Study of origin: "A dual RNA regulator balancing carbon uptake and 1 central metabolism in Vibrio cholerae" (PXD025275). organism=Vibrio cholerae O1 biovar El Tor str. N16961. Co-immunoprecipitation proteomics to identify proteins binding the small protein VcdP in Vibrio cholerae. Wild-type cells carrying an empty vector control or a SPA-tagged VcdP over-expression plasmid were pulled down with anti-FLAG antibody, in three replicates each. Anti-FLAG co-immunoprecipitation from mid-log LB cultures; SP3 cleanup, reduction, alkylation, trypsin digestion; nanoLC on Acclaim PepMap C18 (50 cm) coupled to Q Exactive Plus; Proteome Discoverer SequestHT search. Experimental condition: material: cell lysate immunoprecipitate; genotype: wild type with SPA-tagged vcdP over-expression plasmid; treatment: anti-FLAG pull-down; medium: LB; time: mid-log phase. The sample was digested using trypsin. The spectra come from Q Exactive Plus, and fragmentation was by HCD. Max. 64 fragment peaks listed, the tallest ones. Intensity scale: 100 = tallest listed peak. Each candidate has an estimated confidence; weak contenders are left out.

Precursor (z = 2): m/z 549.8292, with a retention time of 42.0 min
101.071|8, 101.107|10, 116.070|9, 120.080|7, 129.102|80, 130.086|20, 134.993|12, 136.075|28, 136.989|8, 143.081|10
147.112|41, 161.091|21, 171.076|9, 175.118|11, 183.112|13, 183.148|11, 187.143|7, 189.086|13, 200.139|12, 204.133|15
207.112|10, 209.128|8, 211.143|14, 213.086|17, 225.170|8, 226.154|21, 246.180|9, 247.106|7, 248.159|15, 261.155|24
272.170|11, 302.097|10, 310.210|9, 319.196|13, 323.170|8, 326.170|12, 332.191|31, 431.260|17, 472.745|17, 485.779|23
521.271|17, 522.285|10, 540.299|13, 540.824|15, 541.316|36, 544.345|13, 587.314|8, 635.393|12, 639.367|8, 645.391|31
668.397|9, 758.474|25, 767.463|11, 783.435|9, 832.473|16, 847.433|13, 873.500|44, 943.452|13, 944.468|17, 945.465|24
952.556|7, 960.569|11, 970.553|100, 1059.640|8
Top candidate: KPDITLVAGGK 99%
Modified residues: none; Elemental formula: C49H87N13O15; Error: -0.6 ppm; Explained intensity: 57%; From protein: Cell division protein FtsZ (ftsZ, Q9KPH1); Measured neutral mass: 1097.644 Da; Order not shown by the fragments: none
Ions assigned:
101.071|8 = n/a, 101.107|10 = a1, 116.070|9 = n/a, 120.080|7 = n/a, 129.102|80 = y1-18, 130.086|20 = y1-17, 134.993|12 = n/a, 136.075|28 = n/a, 136.989|8 = n/a, 143.081|10 = n/a
147.112|41 = y1, 161.091|21 = n/a, 171.076|9 = n/a, 175.118|11 = n/a, 183.112|13 = n/a, 183.148|11 = n/a, 187.143|7 = n/a, 189.086|13 = n/a, 200.139|12 = n/a, 204.133|15 = y2
207.112|10 = n/a, 209.128|8 = b2-17, 211.143|14 = n/a, 213.086|17 = internal-PD, 225.170|8 = n/a, 226.154|21 = b2, 246.180|9 = n/a, 247.106|7 = n/a, 248.159|15 = n/a, 261.155|24 = y3
272.170|11 = n/a, 302.097|10 = n/a, 310.210|9 = n/a, 319.196|13 = n/a, 323.170|8 = b3-18, 326.170|12 = internal-PDI, 332.191|31 = y4, 431.260|17 = y5, 472.745|17 = n/a, 485.779|23 = y10^2
521.271|17 = n/a, 522.285|10 = n/a, 540.299|13 = internal-PDITL, 540.824|15 = p-18^2, 541.316|36 = p-17^2, 544.345|13 = y6, 587.314|8 = n/a, 635.393|12 = n/a, 639.367|8 = internal-PDITLV, 645.391|31 = y7
668.397|9 = b6, 758.474|25 = y8, 767.463|11 = b7, 783.435|9 = n/a, 832.473|16 = n/a, 847.433|13 = n/a, 873.500|44 = y9, 943.452|13 = n/a, 944.468|17 = n/a, 945.465|24 = n/a
952.556|7 = n/a, 960.569|11 = n/a, 970.553|100 = y10, 1059.640|8 = n/a